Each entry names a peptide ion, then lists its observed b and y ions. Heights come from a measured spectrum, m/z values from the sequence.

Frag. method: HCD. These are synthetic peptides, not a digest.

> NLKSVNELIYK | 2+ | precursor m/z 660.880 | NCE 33
147.113 440 y1+
228.134 240 b2+
310.176 999 y2+
356.229 100 b3+
393.211 80 b7++
423.260 250 y3+
443.261 130 b4+
449.753 40 b8++
536.344 140 y4+
542.330 50 b5+
547.316 529 y9++
603.858 90 y10++
656.373 120 b6+
665.387 60 y5+
779.430 180 y6+
785.415 230 b7+
878.498 190 y7+
898.499 180 b8+
965.530 809 y8+
1011.583 80 b9+
1093.625 380 y9+
1174.647 10 b10+

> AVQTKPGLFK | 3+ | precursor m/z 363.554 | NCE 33
147.113 559 y1+
171.113 210 b2+
281.173 70 y5++
294.181 529 y2+
299.171 10 b3+
345.221 30 y6++
395.745 20 y7++
407.265 90 y3+
459.774 10 y8++
464.287 190 y4+
561.340 999 y5+
689.434 130 y6+
790.482 80 y7+

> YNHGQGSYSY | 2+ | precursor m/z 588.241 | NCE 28
182.081 769 y1+
269.113 999 y2+
278.114 20 b2+
372.657 20 b7++
415.172 90 b3+
432.177 80 y3+
454.188 50 b8++
472.194 60 b4+
497.704 140 b9++
600.253 170 b5+
657.274 100 b6+
744.306 340 b7+
898.369 10 y8+
907.369 500 b8+
994.401 360 b9+
1012.412 40 y9+

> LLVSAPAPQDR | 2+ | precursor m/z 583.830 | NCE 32
175.119 90 y1+
227.175 420 b2+
326.244 50 b3+
342.177 110 y6++
377.696 40 y7++
413.276 20 b4+
484.313 20 b5+
515.257 100 y4+
586.294 30 y5+
683.347 999 y6+
754.384 140 y7+
841.416 509 y8+
940.485 310 y9+
1053.569 10 y10+

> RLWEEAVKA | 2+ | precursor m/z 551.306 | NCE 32
218.150 400 y2+
270.192 10 b2+
317.218 40 y3+
357.682 30 b5++
388.255 20 y4+
393.201 20 b6++
456.272 20 b3+
517.298 10 y5+
585.314 80 b4+
714.357 240 b5+
785.394 579 b6+
884.462 999 b7+

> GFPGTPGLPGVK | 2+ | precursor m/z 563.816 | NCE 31
147.113 50 y1+
205.097 50 b2+
246.181 10 y2+
303.203 10 y3+
334.211 180 y7++
384.734 60 y8++
400.255 390 y4+
460.219 40 b5+
461.771 789 y10++
513.340 30 y5+
570.361 90 y6+
667.414 999 y7+
768.461 120 y8+
825.483 270 y9+
922.536 220 y10+